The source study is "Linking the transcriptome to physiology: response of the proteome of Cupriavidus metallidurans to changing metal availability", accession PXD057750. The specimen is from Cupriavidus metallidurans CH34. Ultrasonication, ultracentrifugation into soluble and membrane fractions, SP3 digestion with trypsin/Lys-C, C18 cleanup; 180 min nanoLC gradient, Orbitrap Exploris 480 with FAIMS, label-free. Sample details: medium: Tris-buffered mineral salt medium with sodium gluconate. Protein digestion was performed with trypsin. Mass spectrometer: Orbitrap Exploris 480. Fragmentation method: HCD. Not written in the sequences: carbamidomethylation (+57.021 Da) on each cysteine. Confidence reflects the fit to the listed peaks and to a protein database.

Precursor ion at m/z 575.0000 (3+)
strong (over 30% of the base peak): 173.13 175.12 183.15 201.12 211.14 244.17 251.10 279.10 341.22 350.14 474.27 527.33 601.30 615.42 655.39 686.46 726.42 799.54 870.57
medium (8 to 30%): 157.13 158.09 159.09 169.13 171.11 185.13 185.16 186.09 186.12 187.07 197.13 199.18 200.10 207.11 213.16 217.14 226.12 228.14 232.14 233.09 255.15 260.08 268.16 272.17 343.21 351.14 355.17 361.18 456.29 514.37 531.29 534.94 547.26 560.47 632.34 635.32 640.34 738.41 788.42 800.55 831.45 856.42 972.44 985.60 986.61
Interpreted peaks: {"158.09": "y1-NH3+", "175.12": "y1+", "255.15": "y2-NH3+", "272.17": "y2+", "343.21": "y3+", "456.29": "y4+", "527.33": "y5+", "655.39": "y6+", "726.42": "y7+", "738.41": "b8-H2O+"}
Candidates, best first:
  AALQTATVQLAQALAPR 90%
Modified residues: none; Formula: C75H131N23O23; Precursor mass error: -0.4 ppm; Explained intensity: 17%; From protein: Short chain dehydrogenase/reductase SDR, oxidoreductase protein (Rmet_0182, Q1LS08)
Probably co-isolated: YDALATLLIR (2+), giving b2+ 279.10, y4+ 514.37, y5+ 615.42, y6+ 686.46, y7+ 799.54, y8+ 870.57, y9+ 985.60